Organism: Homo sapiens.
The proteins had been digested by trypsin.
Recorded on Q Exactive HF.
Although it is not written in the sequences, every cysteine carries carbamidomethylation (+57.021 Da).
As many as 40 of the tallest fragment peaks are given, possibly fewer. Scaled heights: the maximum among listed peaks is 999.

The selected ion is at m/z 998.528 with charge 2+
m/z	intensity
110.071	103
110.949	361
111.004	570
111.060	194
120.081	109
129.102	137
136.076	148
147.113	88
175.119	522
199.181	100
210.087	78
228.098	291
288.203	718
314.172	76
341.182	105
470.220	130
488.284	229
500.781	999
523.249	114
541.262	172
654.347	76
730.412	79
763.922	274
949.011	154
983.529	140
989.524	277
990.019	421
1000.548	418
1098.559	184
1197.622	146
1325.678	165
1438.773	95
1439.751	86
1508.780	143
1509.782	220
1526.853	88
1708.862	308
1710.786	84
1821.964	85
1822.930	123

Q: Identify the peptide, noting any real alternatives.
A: [Acetyl]-GQLEALQVDGGRLEAELR
Estimated confidence: probable

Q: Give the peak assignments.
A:
| m/z | ion |
|---|---|
| 175.119 | y1 |
| 210.087 | b2-H2O |
| 228.098 | b2 |
| 288.203 | y2 |
| 314.172 | int. LEA |
| 341.182 | b3 |
| 470.220 | b4 |
| 488.284 | y4 |
| 500.781 | y9++ |
| 523.249 | b5-H2O |
| 541.262 | b5 |
| 654.347 | b6 |
| 730.412 | y6 |
| 763.922 | y14++ |
| 949.011 | y17++ |
| 983.529 | y9-NH3 |
| 989.524 | prec-H2O++ |
| 990.019 | prec-NH3++ |
| 1000.548 | y9 |
| 1098.559 | y10-NH3 |
| 1197.622 | y11-NH3 |
| 1325.678 | y12-NH3 |
| 1438.773 | y13-NH3 |
| 1508.780 | b14 |
| 1509.782 | y14-NH3 |
| 1708.862 | b16 |

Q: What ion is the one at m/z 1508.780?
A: m/z 1508.780 is due to b14, that is, the first 14 residues (GQLEALQVDGGRLE), charge 1+.

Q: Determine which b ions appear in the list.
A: b2, b3, b4, b5, b6, b14 and b16.